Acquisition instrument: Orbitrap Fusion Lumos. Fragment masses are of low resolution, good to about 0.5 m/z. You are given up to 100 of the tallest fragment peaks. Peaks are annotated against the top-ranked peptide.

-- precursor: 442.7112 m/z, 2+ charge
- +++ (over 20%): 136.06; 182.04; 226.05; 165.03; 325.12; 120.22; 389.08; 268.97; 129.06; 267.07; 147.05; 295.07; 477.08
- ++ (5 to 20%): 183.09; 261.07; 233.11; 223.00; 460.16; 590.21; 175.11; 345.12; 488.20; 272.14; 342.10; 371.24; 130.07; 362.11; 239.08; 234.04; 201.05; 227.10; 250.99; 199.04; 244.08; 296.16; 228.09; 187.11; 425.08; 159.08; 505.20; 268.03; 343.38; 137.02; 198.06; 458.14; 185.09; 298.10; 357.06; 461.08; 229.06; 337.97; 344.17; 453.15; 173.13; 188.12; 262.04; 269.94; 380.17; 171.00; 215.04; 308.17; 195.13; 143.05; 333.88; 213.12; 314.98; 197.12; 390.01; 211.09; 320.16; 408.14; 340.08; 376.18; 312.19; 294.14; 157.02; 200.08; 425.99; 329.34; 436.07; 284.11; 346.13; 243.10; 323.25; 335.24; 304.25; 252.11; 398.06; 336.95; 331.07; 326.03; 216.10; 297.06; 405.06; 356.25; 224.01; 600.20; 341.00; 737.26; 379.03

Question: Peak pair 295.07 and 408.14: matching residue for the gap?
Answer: A difference of 113.07 is observed; it matches leucine or isoleucine (L/I), residue mass 113.08.

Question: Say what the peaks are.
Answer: y1 +K = 147.05 | y2 +N = 261.07 | y3 +T = 362.11 | y4 +D = 477.08 | y5 +I = 590.21 | b2 +LT[Phospho] = 295.07 | b3 +I = 408.14 | y1-H2O = 129.06 | y2-H2O = 243.10 | y2-NH3 = 244.08 | y3-NH3 = 345.12 | y4-NH3 = 460.16 | b2-H3PO4 = 197.12 | a2 = 267.07 | a3 = 380.17

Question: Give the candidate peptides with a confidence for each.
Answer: LT[Phospho]IDTNK (prob. 95%)

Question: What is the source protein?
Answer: Protein PTHB1 (Bbs9, Q811G0), residues 547 to 553.

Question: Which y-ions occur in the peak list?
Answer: y1, y2, y3, y4 and y5.